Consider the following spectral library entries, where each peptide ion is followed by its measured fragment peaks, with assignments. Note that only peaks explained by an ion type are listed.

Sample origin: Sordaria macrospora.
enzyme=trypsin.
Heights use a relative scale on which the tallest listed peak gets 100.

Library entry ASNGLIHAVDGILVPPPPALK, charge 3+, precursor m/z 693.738
169.097 1 internal PA
266.151 1 internal PPA
311.698 2 y6++
379.234 1 internal PPAL
428.286 3 y4
460.257 1 internal PPPPA
476.285 2 internal PPPAL
525.340 25 y5
573.335 3 internal PPPPAL
622.392 24 y6
719.444 100 y7
764.405 6 b8
818.502 4 y8
863.467 5 b9
978.491 4 b10
1035.520 22 b11
1131.557 2 b12-NH3
1148.609 34 b12
1261.694 15 b13
Confidence in the match: almost certain

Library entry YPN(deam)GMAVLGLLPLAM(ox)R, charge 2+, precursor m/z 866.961
136.076 44 immonium Y
175.119 19 y1
233.129 23 a2
376.152 19 b3
393.194 13 y3
472.188 14 internal PN(deam)GMA
539.331 28 y5-CH4SO
571.255 30 internal PN(deam)GMAV
603.326 37 y5
635.241 18 b6
652.415 24 y6-CH4SO
706.322 15 a7
716.412 18 y6
734.307 22 b7
753.429 75 y15-CH4SO++
785.427 100 y15++
822.516 76 y8-CH4SO
847.390 20 b8
886.515 71 y8
999.594 92 y9
1017.491 18 b10
1098.653 29 y10
1169.710 23 y11
1293.764 19 y13-CH4SO
1472.793 36 y14
Confidence in the match: almost certain